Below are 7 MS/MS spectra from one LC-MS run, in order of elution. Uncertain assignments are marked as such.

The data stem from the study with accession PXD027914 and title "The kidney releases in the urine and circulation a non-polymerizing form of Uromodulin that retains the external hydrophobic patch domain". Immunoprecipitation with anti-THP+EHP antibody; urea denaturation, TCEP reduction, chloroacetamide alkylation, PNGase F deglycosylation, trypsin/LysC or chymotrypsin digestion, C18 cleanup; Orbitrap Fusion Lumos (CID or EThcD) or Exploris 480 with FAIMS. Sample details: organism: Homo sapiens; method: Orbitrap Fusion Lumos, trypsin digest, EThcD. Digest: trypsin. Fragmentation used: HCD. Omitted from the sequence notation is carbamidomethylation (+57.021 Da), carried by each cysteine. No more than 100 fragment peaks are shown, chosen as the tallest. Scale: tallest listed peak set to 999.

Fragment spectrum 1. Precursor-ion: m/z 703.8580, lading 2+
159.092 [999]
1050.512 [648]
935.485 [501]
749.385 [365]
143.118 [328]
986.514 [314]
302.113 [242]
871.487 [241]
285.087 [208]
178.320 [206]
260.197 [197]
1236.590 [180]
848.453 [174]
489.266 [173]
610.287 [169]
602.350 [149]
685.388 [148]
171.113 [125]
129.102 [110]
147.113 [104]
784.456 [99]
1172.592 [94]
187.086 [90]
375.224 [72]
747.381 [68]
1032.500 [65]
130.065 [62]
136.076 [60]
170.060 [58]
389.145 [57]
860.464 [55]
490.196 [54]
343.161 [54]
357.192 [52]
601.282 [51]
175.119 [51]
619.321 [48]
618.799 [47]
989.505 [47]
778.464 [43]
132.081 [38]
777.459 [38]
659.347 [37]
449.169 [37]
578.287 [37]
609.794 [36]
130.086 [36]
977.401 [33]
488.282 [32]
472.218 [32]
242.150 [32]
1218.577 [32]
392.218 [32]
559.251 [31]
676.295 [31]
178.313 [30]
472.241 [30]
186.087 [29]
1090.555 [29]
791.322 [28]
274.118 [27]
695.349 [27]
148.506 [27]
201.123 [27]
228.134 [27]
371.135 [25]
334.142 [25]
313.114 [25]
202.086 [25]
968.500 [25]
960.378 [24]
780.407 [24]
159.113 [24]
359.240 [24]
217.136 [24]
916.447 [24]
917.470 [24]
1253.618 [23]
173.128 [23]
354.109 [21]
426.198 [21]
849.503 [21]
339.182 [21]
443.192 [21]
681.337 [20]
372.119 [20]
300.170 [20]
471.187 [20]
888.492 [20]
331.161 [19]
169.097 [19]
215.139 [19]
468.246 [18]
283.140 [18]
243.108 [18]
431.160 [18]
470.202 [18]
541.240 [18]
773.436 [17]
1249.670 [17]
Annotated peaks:
  147.113 y1
  260.197 y2
  375.224 y3
  489.266 y4
  602.350 y5
  749.385 y6
  848.453 y7
  935.485 y8
  468.246 y8²⁺
  1050.512 y9
  1236.590 y10
  618.799 y10²⁺
  171.113 b2
  357.192 b3
  472.218 b4
  559.251 b5
  129.102 y1-H2O
  130.086 y1-NH3
  472.241 y4-NH3
  685.388 y6-CH4SO
  784.456 y7-CH4SO
  871.487 y8-CH4SO
  917.470 y8-H2O
  986.514 y9-CH4SO
  1172.592 y10-CH4SO
  1218.577 y10-H2O
  609.794 y10-H2O²⁺
  610.287 y10-NH3²⁺
  339.182 b3-H2O
  541.240 b5-H2O
  143.118 a2
  228.134 internal IN
  274.118 internal WD-CO
  300.170 internal LW
  302.113 internal WD
  334.142 internal SVM(+15.99)
  343.161 internal IND
  371.135 internal WDS-H2O
  389.145 internal WDS
  449.169 internal DSVM(+15.99)
  490.196 internal M(+15.99)IND
  159.092 immonium W
Rank 1: GLWDSVM(+15.99)INDLK - probable, 90%
Error: +7.3 ppm
Measured neutral mass: 1405.701 Da
Order not shown by the fragments: G1-L2

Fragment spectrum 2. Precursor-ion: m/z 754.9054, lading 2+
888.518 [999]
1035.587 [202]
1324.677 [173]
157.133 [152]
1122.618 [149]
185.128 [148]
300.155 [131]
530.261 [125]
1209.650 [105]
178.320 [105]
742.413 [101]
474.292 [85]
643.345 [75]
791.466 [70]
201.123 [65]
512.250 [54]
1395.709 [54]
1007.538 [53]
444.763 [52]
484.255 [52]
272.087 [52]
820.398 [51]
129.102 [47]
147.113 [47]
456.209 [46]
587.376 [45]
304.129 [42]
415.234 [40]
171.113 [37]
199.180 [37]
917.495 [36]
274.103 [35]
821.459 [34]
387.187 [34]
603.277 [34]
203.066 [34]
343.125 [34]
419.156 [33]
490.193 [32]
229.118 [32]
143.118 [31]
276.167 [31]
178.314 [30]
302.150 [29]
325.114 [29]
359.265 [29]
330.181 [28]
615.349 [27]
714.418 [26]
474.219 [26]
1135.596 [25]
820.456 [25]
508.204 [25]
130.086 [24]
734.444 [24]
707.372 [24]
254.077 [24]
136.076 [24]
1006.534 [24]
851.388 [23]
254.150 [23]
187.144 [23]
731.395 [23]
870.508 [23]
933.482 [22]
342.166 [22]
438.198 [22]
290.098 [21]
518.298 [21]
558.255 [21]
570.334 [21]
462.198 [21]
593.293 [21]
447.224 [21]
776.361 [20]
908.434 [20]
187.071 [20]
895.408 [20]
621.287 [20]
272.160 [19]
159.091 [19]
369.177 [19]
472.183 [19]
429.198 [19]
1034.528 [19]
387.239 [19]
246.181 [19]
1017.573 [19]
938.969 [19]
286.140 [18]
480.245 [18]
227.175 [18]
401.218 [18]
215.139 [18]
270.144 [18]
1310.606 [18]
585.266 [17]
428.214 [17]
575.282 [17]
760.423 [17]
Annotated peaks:
  147.113 y1
  246.181 y2
  359.265 y3
  474.292 y4
  587.376 y5
  734.444 y6
  791.466 y7
  888.518 y8
  444.763 y8²⁺
  1035.587 y9
  518.298 y9²⁺
  1122.618 y10
  1209.650 y11
  1324.677 y12
  1395.709 y13
  185.128 b2
  300.155 b3
  387.187 b4
  474.219 b5
  621.287 b6
  129.102 y1-H2O
  130.086 y1-NH3
  870.508 y8-H2O
  1017.573 y9-H2O
  369.177 b4-H2O
  456.209 b5-H2O
  603.277 b6-H2O
  157.133 a2
  272.160 a3
  593.293 a6
  187.071 internal AD
  201.123 internal ID-CO
  203.066 internal DS
  229.118 internal ID
  272.087 internal DSS-H2O
  274.103 internal ADS
  290.098 internal DSS
  302.150 internal FPG
  415.234 internal PGFI
  530.261 internal PGFID
  643.345 internal PGFIDL
Rank 1: LADSSFPGFIDLVK - uncertain, 50% or LADSSFPGFLDLVK - uncertain, 50%
Measured neutral mass: 1507.796 Da

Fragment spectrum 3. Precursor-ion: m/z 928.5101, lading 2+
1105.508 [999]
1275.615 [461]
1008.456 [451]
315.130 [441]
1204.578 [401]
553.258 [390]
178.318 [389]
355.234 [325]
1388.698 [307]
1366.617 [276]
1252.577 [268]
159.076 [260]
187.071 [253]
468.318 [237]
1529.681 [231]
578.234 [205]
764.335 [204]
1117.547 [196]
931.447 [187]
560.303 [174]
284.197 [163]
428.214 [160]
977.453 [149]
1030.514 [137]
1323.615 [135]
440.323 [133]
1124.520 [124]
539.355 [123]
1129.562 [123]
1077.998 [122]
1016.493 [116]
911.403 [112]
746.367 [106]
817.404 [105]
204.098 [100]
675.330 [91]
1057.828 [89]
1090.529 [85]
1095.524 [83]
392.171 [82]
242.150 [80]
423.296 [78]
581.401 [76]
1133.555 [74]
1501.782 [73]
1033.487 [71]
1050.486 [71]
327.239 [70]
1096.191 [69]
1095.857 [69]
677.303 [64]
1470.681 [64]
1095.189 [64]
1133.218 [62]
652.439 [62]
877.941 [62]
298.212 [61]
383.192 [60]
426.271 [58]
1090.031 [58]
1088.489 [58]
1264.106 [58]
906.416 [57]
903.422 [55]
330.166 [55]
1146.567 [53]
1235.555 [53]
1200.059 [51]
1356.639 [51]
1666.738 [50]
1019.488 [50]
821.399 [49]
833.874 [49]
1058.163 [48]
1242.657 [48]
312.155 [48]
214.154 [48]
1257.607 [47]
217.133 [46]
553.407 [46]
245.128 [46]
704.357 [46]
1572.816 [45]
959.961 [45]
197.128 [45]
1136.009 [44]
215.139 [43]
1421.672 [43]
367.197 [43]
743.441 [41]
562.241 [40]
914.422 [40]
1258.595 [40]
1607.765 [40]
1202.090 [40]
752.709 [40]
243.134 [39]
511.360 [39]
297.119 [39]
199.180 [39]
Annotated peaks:
  560.303 y5
  675.330 y6
  746.367 y7
  817.404 y8
  931.447 y9
  1030.514 y10
  1117.547 y11
  1204.578 y12
  1275.615 y13
  1388.698 y14
  1501.782 y15
  1572.816 y16
  284.197 b3
  355.234 b4
  468.318 b5
  581.401 b6
  652.439 b7
  914.422 y9-NH3
  1257.607 y13-H2O
  1258.595 y13-NH3
  327.239 a4
  440.323 a5
  553.407 a6
  298.212 internal LIA
Rank 1: GLIALLASSVNAADGNIEK - secure, 99%
Error: +0.3 ppm
Measured neutral mass: 1855.006 Da
Order not shown by the fragments: G1-I3, G15-K19
Another precursor seems to contribute: DAQLLDTLEGEKKDPFMLHYNFPPFSVGECGR (4+, m/z 928.45): b2 187.071, b3 315.130, y3 392.171, b4 428.214, y5 578.234, y6 677.303, y7 764.335, y8 911.403, y9 1008.456, y10 1105.508, y11 1252.577, y12 1366.617, y13 1529.681, y14 1666.738

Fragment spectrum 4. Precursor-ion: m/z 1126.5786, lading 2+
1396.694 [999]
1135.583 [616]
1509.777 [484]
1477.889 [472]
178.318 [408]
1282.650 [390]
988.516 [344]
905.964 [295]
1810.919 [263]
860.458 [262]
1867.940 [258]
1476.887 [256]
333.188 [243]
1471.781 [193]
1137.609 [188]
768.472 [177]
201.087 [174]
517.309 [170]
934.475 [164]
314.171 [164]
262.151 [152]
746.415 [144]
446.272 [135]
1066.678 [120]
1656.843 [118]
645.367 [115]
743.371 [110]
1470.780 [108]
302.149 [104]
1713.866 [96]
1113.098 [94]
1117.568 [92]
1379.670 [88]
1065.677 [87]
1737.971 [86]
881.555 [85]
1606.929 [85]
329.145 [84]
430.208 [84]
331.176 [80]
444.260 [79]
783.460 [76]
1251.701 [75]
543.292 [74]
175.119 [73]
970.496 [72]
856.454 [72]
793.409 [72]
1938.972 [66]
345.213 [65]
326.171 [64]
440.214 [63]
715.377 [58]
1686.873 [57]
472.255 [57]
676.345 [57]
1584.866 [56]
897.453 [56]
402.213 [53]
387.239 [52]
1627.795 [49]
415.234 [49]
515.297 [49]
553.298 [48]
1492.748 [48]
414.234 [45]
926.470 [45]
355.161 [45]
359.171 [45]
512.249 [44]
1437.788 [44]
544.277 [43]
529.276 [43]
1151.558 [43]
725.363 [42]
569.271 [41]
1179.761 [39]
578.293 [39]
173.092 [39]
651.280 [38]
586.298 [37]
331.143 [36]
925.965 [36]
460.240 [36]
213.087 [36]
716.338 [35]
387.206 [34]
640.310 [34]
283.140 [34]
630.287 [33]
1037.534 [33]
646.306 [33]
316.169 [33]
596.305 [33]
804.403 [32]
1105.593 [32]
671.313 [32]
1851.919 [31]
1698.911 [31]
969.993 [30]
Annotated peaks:
  175.119 y1
  262.151 y2
  333.188 y3
  446.272 y4
  517.309 y5
  645.367 y6
  746.415 y7
  860.458 y8
  988.516 y9
  1135.583 y10
  1282.650 y11
  1396.694 y12
  1509.777 y13
  1656.843 y14
  1713.866 y15
  1810.919 y16
  905.964 y16²⁺
  1867.940 y17
  934.475 y17²⁺
  1938.972 y18
  969.993 y18²⁺
  201.087 b2
  314.171 b3
  596.305 b7
  743.371 b8
  856.454 b9
  970.496 b10
  1117.568 b11
  1379.670 y12-NH3
  1492.748 y13-NH3
  897.453 y16-NH3²⁺
  925.965 y17-NH3²⁺
  578.293 b7-H2O
  725.363 b8-H2O
  173.092 a2
  715.377 a8
  283.140 internal AGPG
  302.149 internal PGF
  359.171 internal GPGF
  414.234 internal TQAL
  415.234 internal PGFI
  529.276 internal PGFIN
  676.345 internal PGFINF
  926.470 y17-NH3²⁺+i
Rank 1: AEIAGPGFINFFQNTQALASR - probable, 90% or AEIAGPGFLNFFQNTQALASR - outside chance, 10%
Error: +1.8 ppm
Measured neutral mass: 2251.143 Da
Order not shown by the fragments: A1-E2

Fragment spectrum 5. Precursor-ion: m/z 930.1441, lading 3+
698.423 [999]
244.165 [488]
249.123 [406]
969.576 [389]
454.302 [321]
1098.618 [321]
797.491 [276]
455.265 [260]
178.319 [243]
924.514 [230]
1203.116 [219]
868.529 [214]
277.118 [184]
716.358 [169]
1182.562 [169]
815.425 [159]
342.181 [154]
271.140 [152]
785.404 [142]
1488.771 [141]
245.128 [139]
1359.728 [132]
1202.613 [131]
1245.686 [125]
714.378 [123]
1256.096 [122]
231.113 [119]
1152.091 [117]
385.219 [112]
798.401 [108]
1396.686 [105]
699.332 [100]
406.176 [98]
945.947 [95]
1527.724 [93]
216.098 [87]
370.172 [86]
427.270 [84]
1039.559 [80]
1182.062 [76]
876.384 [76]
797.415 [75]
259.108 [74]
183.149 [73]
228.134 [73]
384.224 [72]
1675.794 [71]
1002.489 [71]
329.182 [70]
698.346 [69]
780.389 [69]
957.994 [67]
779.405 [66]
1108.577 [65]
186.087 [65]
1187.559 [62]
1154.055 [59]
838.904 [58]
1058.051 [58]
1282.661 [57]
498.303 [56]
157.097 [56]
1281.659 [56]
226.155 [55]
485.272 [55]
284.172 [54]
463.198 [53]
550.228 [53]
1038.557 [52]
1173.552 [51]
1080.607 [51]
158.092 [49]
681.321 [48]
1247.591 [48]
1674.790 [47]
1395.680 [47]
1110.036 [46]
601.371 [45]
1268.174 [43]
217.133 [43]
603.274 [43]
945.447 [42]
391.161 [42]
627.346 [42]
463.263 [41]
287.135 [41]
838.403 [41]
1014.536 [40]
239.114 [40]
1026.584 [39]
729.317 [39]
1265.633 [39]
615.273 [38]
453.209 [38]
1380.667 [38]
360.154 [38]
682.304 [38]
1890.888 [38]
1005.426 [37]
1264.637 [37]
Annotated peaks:
  244.165 y2
  454.302 y4
  601.371 y5
  698.423 y6
  797.491 y7
  868.529 y8
  969.576 y9
  1098.618 y10
  1245.686 y11
  1359.728 y12
  1488.771 y13
  186.087 b2
  287.135 b3
  603.274 b6
  716.358 b7
  815.425 b8
  1187.559 b13
  226.155 y2-H2O
  1080.607 y10-H2O
  370.172 b4-H2O
  698.346 b7-H2O
  699.332 b7-NH3
  797.415 b8-H2O
  798.401 b8-NH3
  158.092 a2
  216.098 internal TN
  217.133 internal PF-CO
  228.134 internal NL
  245.128 internal PF
  329.182 internal TNL
  342.181 internal PFP
  391.161 internal ENF
  455.265 internal PFPI
Rank 1: NATTTNLVSGGNGLENFETAVPFPIPK - secure, 99%
Error: +0.9 ppm
Measured neutral mass: 2787.410 Da
Order not shown by the fragments: N1-A2, T4-N6, S9-G13, P24-I25, P26-K27
Another precursor seems to contribute: EFFGSSQLSQFMDQNNPLSEITHK (3+, m/z 928.77): b2 277.118, y2 284.172, y3 385.219, y4 498.303, y5 627.346, y6 714.378, y8 924.514, y9 1038.557, y12 1395.680

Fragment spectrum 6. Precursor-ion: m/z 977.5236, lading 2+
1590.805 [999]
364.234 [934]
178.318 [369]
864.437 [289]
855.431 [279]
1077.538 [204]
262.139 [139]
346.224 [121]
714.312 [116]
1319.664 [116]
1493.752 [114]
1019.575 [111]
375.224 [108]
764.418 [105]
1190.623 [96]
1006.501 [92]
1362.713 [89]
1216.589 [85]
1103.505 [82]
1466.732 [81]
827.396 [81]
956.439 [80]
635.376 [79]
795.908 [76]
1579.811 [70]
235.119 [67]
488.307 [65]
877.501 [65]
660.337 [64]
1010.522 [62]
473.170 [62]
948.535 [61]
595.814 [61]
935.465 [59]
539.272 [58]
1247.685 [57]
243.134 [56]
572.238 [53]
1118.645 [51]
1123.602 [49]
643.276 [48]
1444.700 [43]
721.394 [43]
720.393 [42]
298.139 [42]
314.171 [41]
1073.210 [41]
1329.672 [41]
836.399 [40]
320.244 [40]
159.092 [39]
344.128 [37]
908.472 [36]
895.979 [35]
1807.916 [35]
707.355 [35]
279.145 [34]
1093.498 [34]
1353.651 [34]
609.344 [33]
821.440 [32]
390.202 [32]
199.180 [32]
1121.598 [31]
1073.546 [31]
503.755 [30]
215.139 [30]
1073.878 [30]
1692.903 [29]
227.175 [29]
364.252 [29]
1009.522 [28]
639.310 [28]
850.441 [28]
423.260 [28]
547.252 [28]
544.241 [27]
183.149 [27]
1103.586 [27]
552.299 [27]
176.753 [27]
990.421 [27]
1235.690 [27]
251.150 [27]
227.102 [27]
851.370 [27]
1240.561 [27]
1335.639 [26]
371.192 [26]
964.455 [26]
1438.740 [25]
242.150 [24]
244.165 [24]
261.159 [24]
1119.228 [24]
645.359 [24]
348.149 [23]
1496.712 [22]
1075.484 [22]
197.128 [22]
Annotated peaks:
  262.139 y2
  375.224 y3
  488.307 y4
  635.376 y5
  764.418 y6
  877.501 y7
  948.535 y8
  1019.575 y9
  1118.645 y10
  1247.685 y11
  1362.713 y12
  1493.752 y13
  1590.805 y14
  795.908 y14²⁺
  864.437 y15²⁺
  227.175 b2
  364.234 b3
  707.355 b6
  836.399 b7
  935.465 b8
  1006.501 b9
  503.755 b9²⁺
  1077.538 b10
  539.272 b10²⁺
  1190.623 b11
  595.814 b11²⁺
  1319.664 b12
  660.337 b12²⁺
  1466.732 b13
  1579.811 b14
  1692.903 b15
  1807.916 b16
  855.431 y15-H2O²⁺
  346.224 b3-H2O
  199.180 a2
  1438.740 a13
  215.139 internal IE-CO
  235.119 internal HP
  242.150 internal VAA
  243.134 internal IE
  251.150 internal LH
  261.159 internal FL
  314.171 internal AIE
  344.128 internal PMD
  371.192 internal EVAA
  390.202 internal IEF
  473.170 internal PMDE
  572.238 internal PMDEV
  643.276 internal PMDEVA
Rank 1: LLHPMDEVAAIEFLIDK - secure, 99%
Error: +2.3 ppm
Measured neutral mass: 1953.033 Da
Order not shown by the fragments: none

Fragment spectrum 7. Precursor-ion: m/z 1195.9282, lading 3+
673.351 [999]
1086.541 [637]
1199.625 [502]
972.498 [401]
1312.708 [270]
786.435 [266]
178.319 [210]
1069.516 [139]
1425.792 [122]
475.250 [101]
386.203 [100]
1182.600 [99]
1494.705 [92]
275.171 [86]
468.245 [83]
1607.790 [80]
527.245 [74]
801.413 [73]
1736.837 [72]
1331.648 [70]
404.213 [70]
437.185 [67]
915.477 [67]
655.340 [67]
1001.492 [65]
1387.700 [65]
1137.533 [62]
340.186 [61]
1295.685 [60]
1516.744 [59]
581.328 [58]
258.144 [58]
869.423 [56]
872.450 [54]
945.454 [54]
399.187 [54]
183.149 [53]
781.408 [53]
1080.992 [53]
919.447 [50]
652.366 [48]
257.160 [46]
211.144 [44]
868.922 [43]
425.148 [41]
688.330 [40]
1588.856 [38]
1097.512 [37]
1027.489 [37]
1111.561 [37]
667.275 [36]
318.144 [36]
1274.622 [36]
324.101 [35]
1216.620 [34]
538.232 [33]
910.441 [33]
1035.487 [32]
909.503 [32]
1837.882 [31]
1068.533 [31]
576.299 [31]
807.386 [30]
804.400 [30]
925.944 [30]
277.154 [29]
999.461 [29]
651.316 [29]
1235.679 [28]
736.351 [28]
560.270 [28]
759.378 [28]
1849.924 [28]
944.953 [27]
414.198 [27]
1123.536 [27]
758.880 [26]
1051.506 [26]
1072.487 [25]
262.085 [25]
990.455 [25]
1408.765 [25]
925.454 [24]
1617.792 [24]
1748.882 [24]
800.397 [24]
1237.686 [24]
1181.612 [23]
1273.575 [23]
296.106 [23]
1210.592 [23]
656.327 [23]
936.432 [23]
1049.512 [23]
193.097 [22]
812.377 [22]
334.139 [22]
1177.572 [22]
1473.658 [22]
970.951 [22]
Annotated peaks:
  275.171 y2
  404.213 y3
  475.250 y4
  576.299 y5
  673.351 y6
  786.435 y7
  915.477 y8
  972.498 y9
  1086.541 y10
  1199.625 y11
  1312.708 y12
  1425.792 y13
  1588.856 y14
  1748.882 y15
  1849.924 y16
  318.144 b3
  560.270 b5
  688.330 b6
  801.413 b7
  872.450 b8
  1001.492 b9
  1216.620 b11
  1331.648 b12
  1494.705 b13
  1607.790 b14
  804.400 b14²⁺
  1736.837 b15
  868.922 b15²⁺
  1837.882 b16
  919.447 b16²⁺
  999.461 b17²⁺
  1080.992 b18²⁺
  1137.533 b19²⁺
  257.160 y2-H2O
  258.144 y2-NH3
  386.203 y3-H2O
  655.340 y6-H2O
  656.327 y6-NH3
  1068.533 y10-H2O
  1069.516 y10-NH3
  1181.612 y11-H2O
  1182.600 y11-NH3
  1295.685 y12-NH3
  1408.765 y13-NH3
  910.441 b16-H2O²⁺
  990.455 b17-H2O²⁺
  1072.487 b18-NH3²⁺
  193.097 a2
  183.149 internal PI-CO
  211.144 internal PI
  262.085 internal TC
  277.154 internal YL
  296.106 internal CY-CO
  324.101 internal CY
  340.186 internal PIE
  399.187 internal PTAE
  414.198 internal LNGE
  425.148 internal TCY
  437.185 internal CYL
  468.245 internal PIEQ
  527.245 internal PTAEQ
  538.232 internal TCYL
  581.328 internal PIEQL
  652.366 internal PIEQLA
  869.423 b15²⁺+i
Rank 1: GYPIEQLAEKSDYLETCYLLLNGELPTAEQK - secure, 99%
Error: +0.9 ppm
Measured neutral mass: 3584.763 Da
Order not shown by the fragments: G1-P3, I4-E5, K10-S11, Q30-K31